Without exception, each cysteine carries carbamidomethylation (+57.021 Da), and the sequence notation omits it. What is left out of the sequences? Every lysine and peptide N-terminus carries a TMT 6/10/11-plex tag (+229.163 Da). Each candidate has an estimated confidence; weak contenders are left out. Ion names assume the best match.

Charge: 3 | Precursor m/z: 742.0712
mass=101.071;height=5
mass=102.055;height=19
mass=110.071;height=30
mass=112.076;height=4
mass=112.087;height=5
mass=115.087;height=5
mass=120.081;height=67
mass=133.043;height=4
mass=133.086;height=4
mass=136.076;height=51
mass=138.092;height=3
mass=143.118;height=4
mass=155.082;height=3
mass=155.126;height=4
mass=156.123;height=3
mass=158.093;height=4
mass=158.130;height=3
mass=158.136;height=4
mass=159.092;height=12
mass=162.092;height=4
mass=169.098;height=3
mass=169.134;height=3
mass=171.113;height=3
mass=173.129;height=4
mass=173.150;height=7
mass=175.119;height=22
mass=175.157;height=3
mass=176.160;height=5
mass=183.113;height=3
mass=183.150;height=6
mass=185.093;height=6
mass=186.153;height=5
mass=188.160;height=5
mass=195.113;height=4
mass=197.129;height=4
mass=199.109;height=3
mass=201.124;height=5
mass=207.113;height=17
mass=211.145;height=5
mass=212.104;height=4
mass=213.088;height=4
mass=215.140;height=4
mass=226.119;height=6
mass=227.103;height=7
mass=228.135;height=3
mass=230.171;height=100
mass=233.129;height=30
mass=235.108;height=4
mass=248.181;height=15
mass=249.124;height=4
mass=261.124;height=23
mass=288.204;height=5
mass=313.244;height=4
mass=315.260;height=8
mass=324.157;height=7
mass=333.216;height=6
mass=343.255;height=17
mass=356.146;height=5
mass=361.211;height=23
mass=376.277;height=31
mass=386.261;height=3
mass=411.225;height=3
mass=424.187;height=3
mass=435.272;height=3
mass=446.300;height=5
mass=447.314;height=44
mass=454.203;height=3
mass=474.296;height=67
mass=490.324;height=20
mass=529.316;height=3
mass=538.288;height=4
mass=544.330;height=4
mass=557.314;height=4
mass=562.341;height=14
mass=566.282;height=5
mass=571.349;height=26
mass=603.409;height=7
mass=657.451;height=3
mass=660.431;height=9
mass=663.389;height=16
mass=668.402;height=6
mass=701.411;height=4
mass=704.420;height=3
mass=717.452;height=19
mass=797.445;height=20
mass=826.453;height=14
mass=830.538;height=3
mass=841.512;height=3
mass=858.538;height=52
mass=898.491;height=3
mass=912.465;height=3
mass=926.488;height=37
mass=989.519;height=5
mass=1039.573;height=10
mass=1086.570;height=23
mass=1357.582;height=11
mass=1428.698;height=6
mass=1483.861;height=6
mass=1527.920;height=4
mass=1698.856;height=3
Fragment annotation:
- y1 +K, 376.277
- y2 +A, 447.314
- y3 +D, 562.341
- y4 +T, 663.389
- y5 +Y, 826.453
- y6 +Y, 989.519
- y7 +P, 1086.570
- b1 +M, 361.211
- b2 +L, 474.296
- b3 +P, 571.349
- b4 +P, 668.402
- b5 +E, 797.445
- b6 +E, 926.488
- b7 +L, 1039.573
- y3-H2O, 544.330
- a1, 333.216
- a2, 446.300
- a6, 898.491
- internal-PPE, 324.157
- internal-PEE, 356.146
- internal-PYY, 424.187
- internal-PPEEL, 566.282
- immonium E, 102.055
- immonium Y, 136.076
- cleaved tag, 230.171
Sequence: MLPPEELVPYYTDAK
Chance of being right: 99%
Competing matches: none in contention
Modified residues: only the fixed ones
Molecular formula: C98[13C]8H164N18[15N]2O29S
Explained intensity: 48%
Source protein: Large ribosomal subunit protein uL15m (MRPL15, Q9P015)
Protein's organism: Homo sapiens
Order not fixed by the main ion series: none

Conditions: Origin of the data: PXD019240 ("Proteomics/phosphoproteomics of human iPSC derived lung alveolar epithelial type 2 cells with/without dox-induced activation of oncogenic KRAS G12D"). The material is from Homo sapiens. Recorded for this sample: strain: iPSC line with NKX2-1 GFP and SFTPC tdTomato reporters; material: iPSC-derived alveolar epithelial type 2 cells; genotype: doxycycline-inducible KRAS G12D in AAVS1; extract: whole proteome; tmt mix: doxycycline vs vehicle. Digested with trypsin. The measurements were made on Q Exactive HF-X. Peaks come from MaxQuant's processed lists, in which most multiply charged fragments are given as 1+.